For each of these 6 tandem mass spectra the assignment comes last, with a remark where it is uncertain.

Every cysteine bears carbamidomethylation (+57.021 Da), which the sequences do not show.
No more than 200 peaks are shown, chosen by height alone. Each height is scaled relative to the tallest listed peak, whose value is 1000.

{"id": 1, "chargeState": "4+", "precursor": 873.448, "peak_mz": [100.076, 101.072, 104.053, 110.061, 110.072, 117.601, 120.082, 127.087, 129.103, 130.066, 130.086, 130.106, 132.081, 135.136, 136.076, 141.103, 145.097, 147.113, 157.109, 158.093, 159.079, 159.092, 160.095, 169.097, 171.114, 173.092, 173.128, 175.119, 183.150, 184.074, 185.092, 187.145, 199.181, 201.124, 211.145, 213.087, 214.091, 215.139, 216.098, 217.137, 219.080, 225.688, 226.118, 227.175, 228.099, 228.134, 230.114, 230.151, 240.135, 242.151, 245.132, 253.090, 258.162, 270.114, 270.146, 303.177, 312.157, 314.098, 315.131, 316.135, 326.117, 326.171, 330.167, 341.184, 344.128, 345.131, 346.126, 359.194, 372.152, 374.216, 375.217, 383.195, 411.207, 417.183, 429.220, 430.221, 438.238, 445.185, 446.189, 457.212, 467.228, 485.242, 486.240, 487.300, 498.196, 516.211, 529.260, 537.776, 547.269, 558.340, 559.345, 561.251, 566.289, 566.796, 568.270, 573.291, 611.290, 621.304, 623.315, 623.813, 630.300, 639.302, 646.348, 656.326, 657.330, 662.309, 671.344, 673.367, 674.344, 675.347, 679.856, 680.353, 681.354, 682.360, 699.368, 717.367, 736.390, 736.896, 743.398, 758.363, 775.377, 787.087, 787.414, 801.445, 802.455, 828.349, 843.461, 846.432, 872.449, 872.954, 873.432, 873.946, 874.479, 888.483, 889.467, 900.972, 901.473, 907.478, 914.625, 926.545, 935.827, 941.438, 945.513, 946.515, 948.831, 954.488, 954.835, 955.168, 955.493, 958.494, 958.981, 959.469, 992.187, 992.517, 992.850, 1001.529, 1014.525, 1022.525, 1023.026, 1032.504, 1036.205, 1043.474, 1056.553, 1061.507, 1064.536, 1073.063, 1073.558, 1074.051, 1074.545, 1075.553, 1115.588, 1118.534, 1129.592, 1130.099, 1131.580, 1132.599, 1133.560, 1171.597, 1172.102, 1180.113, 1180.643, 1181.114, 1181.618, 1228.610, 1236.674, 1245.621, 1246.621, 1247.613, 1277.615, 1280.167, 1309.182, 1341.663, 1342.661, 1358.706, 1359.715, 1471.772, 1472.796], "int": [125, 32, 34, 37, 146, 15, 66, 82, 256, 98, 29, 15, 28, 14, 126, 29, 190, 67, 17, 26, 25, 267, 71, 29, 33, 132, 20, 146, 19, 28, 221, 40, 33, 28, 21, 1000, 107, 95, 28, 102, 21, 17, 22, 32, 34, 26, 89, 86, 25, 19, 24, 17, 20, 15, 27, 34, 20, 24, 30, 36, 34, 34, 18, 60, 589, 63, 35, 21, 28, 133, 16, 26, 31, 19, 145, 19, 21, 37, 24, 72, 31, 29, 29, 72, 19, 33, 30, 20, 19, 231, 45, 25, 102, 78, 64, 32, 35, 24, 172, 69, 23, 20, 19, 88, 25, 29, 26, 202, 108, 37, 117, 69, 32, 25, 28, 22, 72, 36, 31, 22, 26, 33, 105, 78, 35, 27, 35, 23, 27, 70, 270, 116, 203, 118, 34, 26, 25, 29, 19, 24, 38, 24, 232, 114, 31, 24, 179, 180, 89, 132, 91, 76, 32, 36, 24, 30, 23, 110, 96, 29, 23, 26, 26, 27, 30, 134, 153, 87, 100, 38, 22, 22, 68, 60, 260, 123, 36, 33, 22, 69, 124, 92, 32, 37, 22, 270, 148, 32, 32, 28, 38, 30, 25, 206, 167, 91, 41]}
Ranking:
1. ATPDMLGSTGSITITKDDTIILNGEGSKDAIAQR at M+1	99%
Modifications: none
Neutral mass: 3489.763 Da (M+1 peak)
Peak labels: y1 at 175.119; y2 at 303.177; y3 at 374.216; y4 at 487.300; y5 at 558.340; y6 at 673.367; y7 at 801.445; y8 at 888.483; y9 at 945.513; y10++ at 537.776; y11 at 1131.580; y11++ at 566.289; y12 at 1245.621; y12++ at 623.315; y13 at 1358.706; y13++ at 679.856; y14 at 1471.772; y14++ at 736.390; y16++ at 843.461; y17++ at 900.972; y18++ at 958.494; y19++ at 1022.525; y20++ at 1073.063; y21++ at 1129.592; y22+++ at 787.087; y23++ at 1236.674; y24++ at 1280.167; y28+++ at 954.488; y29+++ at 992.187; b2 at 173.092; b3 at 270.146; b5 at 516.211; b23++ at 1180.113; y1-H2O at 157.109; y1-NH3 at 158.093; y6-NH3 at 656.326; y10-H2O at 1056.553; y10-NH3++ at 529.260; y12-NH3 at 1228.610; y13-NH3 at 1341.663; y13-NH3++ at 671.344; y20-NH3++ at 1064.536; b5-H2O at 498.196; b6-H2O at 611.290; b23-NH3++ at 1171.597; a2 at 145.097; a3 at 242.151; DTI-H2O internal at 312.157; DTI internal at 330.167; PDM internal at 344.128; LGST internal at 359.194; DMLG internal at 417.183; PDML internal at 457.212; immonium Q at 101.072; immonium M at 104.053; PDM internal isotope at 345.131; y3 isotope at 375.217; y5 isotope at 559.345; y11++ isotope at 566.796; y12++ isotope at 623.813; y6-NH3 isotope at 657.330; y13++ isotope at 680.353; y14++ isotope at 736.896; y7 isotope at 802.455; y17++ isotope at 901.473; y9 isotope at 946.515; y29+++ isotope at 992.517; y29+++ 2nd isotope at 992.850; y19++ isotope at 1023.026; y20++ isotope at 1073.558; y20++ 2nd isotope at 1074.051; y20++ 3rd isotope at 1074.545; y21++ isotope at 1130.099; b23-NH3++ isotope at 1172.102; y12 isotope at 1246.621; y13-NH3 isotope at 1342.661; y13 isotope at 1359.715

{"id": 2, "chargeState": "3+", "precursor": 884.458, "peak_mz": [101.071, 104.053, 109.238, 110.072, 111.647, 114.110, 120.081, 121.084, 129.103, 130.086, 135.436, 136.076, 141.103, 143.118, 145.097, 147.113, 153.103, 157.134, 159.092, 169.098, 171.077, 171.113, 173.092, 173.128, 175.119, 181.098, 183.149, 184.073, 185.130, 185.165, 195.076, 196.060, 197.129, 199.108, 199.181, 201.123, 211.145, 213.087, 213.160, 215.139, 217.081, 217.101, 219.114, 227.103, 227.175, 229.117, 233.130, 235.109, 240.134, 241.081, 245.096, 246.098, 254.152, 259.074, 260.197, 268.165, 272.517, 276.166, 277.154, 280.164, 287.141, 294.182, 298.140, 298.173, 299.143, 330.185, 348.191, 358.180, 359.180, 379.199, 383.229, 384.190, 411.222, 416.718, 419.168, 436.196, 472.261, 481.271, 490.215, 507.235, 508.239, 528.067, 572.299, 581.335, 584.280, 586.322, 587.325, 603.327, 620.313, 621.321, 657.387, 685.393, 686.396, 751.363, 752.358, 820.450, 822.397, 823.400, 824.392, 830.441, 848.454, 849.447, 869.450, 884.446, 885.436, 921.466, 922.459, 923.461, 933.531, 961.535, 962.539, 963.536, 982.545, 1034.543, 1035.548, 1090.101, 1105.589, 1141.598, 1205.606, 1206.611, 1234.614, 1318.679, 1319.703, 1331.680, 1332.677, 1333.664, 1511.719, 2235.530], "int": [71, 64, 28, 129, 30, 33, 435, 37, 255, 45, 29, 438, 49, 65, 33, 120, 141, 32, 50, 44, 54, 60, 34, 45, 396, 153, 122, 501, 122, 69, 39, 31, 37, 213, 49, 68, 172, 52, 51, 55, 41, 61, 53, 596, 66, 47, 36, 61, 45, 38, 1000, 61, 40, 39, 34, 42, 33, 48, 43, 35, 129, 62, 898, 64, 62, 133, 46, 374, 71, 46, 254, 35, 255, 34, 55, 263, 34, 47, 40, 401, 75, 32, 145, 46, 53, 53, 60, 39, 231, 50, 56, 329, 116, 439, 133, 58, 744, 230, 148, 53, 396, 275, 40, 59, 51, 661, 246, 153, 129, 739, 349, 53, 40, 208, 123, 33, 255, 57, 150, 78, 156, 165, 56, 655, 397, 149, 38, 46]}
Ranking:
1. KGDTVAIYLPM[Oxidation]IPEAIVAMLACTR at M+2	90%
Modifications: oxidation on M11
Neutral mass: 2650.352 Da (M+2 peak)
Peak labels: y1 at 175.119; y2 at 276.166; y3 at 436.196; y4 at 507.235; y5 at 620.313; y6 at 751.363; y7 at 822.397; y8 at 921.466; y9 at 1034.543; y10 at 1105.589; y11 at 1234.614; y12 at 1331.680; b6 at 572.299; b7 at 685.393; b8 at 848.454; b9 at 961.535; b9++ at 481.271; b11 at 1205.606; b11++ at 603.327; y3-NH3 at 419.168; y4-NH3 at 490.215; b2-NH3 at 169.098; b4-H2O at 384.190; b8-H2O at 830.441; b9-H2O++ at 472.261; VA-CO internal at 143.118; AI-CO internal at 157.134; VA internal at 171.113; TV-CO internal at 173.128; LP-CO internal at 183.149; AI internal at 185.130; IV-CO internal at 185.165; PE-CO internal at 199.108; TV internal at 201.123; LP internal at 211.145; IV internal at 213.160; DT internal at 217.081; PM[Oxidation]-CO internal at 217.101; PE internal at 227.103; PM[Oxidation] internal at 245.096; IY internal at 277.154; PEA internal at 298.140; AIY internal at 348.191; LPM[Oxidation] internal at 358.180; IPEA internal at 411.222; immonium M at 104.053; immonium Y at 136.076; PM[Oxidation] internal isotope at 246.098; PEA internal isotope at 299.143; LPM[Oxidation] internal isotope at 359.180; y4 isotope at 508.239; y5 isotope at 621.321; b7 isotope at 686.396; y7 isotope at 823.400; b9 isotope at 962.539; b9 2nd isotope at 963.536; y9 isotope at 1035.548; b11 isotope at 1206.611; y12 isotope at 1332.677

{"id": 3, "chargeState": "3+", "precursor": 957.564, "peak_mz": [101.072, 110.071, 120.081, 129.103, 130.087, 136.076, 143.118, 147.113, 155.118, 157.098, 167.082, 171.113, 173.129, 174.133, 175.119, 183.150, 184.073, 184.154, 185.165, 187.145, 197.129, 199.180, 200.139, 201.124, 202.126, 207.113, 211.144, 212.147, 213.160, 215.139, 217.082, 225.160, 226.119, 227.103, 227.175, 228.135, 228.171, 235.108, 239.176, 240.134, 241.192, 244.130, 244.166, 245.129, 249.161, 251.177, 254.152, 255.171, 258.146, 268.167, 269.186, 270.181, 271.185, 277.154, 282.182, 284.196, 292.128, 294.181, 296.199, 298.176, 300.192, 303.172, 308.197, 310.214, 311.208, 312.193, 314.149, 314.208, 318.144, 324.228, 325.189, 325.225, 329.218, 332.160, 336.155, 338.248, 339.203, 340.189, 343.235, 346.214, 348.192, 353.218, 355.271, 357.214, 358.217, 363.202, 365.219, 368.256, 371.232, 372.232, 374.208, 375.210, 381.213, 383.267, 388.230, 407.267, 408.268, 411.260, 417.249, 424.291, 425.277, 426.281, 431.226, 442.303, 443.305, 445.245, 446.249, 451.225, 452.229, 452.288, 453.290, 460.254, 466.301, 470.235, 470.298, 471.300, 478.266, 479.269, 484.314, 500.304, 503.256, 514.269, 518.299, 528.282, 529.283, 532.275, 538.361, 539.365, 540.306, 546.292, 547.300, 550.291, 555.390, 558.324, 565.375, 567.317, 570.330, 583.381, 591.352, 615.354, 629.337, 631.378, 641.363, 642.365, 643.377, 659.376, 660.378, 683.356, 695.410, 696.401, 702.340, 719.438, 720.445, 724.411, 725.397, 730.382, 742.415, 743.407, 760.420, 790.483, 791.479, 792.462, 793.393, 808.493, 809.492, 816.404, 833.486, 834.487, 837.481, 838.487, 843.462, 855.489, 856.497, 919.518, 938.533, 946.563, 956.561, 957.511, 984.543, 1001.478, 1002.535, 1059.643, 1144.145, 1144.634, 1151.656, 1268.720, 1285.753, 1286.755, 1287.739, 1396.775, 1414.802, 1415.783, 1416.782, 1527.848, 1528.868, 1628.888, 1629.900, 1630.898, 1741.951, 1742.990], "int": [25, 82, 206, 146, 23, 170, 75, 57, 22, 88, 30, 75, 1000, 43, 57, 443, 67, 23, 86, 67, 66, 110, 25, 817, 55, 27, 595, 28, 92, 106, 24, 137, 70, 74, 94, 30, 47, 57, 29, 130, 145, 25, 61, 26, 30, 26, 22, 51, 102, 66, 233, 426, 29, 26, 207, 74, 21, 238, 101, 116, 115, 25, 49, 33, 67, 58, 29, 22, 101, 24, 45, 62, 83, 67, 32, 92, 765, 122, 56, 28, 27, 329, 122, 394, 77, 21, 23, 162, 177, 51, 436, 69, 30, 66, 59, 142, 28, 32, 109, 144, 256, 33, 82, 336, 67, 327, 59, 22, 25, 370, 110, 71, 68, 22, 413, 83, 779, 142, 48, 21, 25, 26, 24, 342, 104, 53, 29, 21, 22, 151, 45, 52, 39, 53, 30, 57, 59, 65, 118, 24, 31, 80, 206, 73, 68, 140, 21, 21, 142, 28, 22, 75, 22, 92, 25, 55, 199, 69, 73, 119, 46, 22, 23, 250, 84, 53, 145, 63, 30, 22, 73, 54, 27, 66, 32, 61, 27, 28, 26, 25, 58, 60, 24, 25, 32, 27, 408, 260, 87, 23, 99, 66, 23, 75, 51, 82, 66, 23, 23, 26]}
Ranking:
1. SLVGLIPLYATLTLEPELINKLPSFK at M+1	99%
Modifications: none
Neutral mass: 2869.670 Da (M+1 peak)
Peak labels: y1 at 147.113; y2 at 294.181; y3 at 381.213; y4 at 478.266; y5 at 591.352; y6 at 719.438; y7 at 833.486; y7++ at 417.249; y8 at 946.563; y9 at 1059.643; y11 at 1285.753; y11++ at 643.377; y12 at 1414.802; y20++ at 1144.145; b2 at 201.124; b3 at 300.192; b4 at 357.214; b5 at 470.298; b6 at 583.381; y1-H2O at 129.103; y1-NH3 at 130.087; y2-NH3 at 277.154; y3-H2O at 363.202; y4-H2O at 460.254; y11-NH3 at 1268.720; y12-H2O at 1396.775; b3-H2O at 282.182; b4-H2O at 339.203; b5-H2O at 452.288; b6-H2O at 565.375; a2 at 173.129; a4 at 329.218; a5 at 442.303; a6 at 555.390; GL-CO internal at 143.118; VG internal at 157.098; GL internal at 171.113; IP-CO internal at 183.150; LV-CO internal at 185.165; TL-CO internal at 187.145; TL-H2O internal at 197.129; LI-CO internal at 199.180; IN-CO internal at 200.139; YA-CO internal at 207.113; IP internal at 211.144; LV internal at 213.160; TL internal at 215.139; EP internal at 227.103; LI internal at 227.175; IN internal at 228.135; YA internal at 235.108; LVG internal at 270.181; GLI internal at 284.196; LPS internal at 298.176; PSF-H2O internal at 314.149; YAT-H2O internal at 318.144; LIP internal at 324.228; PSF internal at 332.160; YAT internal at 336.155; LEP internal at 340.189; LYA internal at 348.192; PLY internal at 374.208; LVGL internal at 383.267; PLYA internal at 445.245; PLYAT internal at 546.292; PELIN internal at 567.317; PLYATL internal at 659.376; PELINK internal at 695.410; immonium F at 120.081; immonium Y at 136.076; a2 isotope at 174.133; IP-CO internal isotope at 184.154; b2 isotope at 202.126; IP internal isotope at 212.147; LVG internal isotope at 271.185; b4 isotope at 358.217; PLY internal isotope at 375.210; a5 isotope at 443.305; PLYA internal isotope at 446.249; b5-H2O isotope at 453.290; b5 isotope at 471.300; y4 isotope at 479.269; PLYAT internal isotope at 547.300; PLYATL internal isotope at 660.378; y6 isotope at 720.445; y7 isotope at 834.487; y11 isotope at 1286.755

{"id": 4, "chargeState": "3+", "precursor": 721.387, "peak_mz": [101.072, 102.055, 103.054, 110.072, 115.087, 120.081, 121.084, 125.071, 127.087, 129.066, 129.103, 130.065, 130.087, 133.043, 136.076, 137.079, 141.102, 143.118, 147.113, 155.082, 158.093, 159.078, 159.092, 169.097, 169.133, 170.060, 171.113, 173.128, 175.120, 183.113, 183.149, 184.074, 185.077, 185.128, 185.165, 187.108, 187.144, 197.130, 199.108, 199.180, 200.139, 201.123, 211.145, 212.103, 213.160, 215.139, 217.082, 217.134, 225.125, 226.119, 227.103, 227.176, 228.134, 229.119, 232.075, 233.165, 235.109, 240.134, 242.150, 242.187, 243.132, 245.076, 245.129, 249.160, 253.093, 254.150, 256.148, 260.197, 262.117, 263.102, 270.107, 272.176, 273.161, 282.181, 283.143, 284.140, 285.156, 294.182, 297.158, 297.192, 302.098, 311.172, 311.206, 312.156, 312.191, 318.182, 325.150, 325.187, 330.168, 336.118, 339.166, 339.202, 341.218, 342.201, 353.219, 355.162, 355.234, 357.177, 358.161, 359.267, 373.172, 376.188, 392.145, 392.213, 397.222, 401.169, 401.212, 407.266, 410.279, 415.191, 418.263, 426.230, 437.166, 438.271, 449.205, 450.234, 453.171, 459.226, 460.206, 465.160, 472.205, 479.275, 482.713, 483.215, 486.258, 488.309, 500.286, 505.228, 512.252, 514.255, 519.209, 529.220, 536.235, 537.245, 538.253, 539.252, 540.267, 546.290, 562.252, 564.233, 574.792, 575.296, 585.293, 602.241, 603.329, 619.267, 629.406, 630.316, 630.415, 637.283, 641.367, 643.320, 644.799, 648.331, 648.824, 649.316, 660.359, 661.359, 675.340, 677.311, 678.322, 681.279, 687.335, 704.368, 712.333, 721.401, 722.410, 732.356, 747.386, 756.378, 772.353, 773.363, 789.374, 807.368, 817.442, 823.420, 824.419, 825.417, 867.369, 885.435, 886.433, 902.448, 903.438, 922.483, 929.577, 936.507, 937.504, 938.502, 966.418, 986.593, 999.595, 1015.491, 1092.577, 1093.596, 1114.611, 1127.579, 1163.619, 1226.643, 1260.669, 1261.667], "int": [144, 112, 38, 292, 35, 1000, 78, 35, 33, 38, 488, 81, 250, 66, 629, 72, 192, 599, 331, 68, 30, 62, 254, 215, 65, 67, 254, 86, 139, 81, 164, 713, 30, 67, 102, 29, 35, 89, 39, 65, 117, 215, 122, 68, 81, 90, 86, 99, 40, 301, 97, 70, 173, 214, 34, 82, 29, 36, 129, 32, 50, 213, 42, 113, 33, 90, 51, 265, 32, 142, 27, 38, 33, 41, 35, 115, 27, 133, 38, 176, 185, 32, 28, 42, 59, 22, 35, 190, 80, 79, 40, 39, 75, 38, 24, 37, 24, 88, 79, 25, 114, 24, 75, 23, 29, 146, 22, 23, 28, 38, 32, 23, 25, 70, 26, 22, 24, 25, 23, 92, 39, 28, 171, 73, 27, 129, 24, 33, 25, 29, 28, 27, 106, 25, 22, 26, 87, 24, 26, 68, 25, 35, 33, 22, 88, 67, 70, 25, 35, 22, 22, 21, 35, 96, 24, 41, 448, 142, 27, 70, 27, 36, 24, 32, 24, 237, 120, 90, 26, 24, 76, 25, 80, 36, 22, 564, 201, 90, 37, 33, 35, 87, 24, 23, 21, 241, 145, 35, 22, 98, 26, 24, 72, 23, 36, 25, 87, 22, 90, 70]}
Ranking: not identified
Neutral mass: 2161.139 Da

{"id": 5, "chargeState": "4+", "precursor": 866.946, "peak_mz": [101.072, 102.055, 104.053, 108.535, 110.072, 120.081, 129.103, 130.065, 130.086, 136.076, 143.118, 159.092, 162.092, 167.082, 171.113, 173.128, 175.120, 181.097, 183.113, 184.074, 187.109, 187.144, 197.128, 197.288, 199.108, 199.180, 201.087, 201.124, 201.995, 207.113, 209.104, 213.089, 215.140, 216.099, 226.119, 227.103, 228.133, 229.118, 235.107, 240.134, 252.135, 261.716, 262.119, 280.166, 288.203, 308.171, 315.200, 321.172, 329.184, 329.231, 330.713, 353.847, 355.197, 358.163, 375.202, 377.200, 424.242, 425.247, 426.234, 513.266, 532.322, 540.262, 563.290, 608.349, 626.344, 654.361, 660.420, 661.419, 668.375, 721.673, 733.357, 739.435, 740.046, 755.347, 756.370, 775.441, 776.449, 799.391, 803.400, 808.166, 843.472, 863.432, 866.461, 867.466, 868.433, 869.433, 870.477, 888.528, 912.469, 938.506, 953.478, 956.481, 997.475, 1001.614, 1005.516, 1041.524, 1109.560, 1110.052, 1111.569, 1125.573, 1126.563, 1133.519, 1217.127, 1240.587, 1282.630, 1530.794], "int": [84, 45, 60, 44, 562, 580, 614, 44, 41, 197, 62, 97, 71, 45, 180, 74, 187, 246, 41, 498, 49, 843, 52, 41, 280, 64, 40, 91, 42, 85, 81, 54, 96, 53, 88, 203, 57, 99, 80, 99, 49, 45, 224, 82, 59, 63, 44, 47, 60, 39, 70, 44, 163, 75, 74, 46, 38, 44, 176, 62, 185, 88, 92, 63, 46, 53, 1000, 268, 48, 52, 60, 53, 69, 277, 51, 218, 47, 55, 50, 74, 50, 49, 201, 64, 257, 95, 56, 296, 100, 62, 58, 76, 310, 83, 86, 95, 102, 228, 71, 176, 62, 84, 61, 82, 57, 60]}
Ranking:
1. FSPEKVDVMIVHAVSLLDELDKELNTYAMR at M+2	90%
Modifications: none
Neutral mass: 3463.755 Da (M+2 peak)
Peak labels: y1 at 175.120; y3 at 377.200; y4 at 540.262; y6 at 755.347; y8 at 997.475; y9 at 1125.573; y9++ at 563.290; y10 at 1240.587; y13++ at 799.391; y15++ at 912.469; y17++ at 1005.516; y19++ at 1109.560; y19+++ at 740.046; b2 at 235.107; b7 at 803.400; y4-NH3++ at 262.119; y12-NH3++ at 733.357; a2 at 207.113; VHA internal at 308.171; LNT internal at 329.184; PEK internal at 355.197; LDE internal at 358.163; immonium E at 102.055; immonium M at 104.053; immonium H at 110.072; immonium F at 120.081; immonium Y at 136.076; y19++ isotope at 1110.052

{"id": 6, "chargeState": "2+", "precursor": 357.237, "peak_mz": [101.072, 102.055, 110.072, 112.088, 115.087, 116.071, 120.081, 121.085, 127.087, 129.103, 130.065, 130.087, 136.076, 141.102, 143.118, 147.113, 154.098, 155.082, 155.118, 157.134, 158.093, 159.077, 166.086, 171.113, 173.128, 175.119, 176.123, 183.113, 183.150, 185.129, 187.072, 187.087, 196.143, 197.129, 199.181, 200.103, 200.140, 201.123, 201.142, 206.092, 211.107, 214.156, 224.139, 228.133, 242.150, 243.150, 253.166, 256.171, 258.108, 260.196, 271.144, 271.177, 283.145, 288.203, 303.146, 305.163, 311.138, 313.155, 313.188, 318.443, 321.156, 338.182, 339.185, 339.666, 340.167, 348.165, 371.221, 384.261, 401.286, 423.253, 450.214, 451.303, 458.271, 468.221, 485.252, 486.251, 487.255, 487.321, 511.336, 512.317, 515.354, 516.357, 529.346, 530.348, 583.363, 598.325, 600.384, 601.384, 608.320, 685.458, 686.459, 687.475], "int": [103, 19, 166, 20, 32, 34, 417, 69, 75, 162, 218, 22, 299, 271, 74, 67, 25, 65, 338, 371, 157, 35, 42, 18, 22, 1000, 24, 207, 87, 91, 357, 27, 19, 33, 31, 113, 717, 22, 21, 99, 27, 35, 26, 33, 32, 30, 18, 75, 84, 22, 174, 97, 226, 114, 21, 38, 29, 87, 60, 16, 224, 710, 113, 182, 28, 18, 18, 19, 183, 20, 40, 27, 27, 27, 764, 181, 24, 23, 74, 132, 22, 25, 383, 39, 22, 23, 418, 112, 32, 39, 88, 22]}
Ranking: unassigned
Neutral mass: 712.459 Da

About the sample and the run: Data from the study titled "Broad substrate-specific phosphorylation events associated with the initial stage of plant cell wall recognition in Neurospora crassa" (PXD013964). The analysed material came from Neurospora crassa. Experimental condition: strain: FGSC 2489; genotype: wild type; medium: Vogel's salts, pre-grown on 2% sucrose; treatment: D-galacturonic acid + L-rhamnose; dose: 1 mM each; time: 2 minute. Digestion of the proteins employed trypsin. MS/MS acquired on Q Exactive.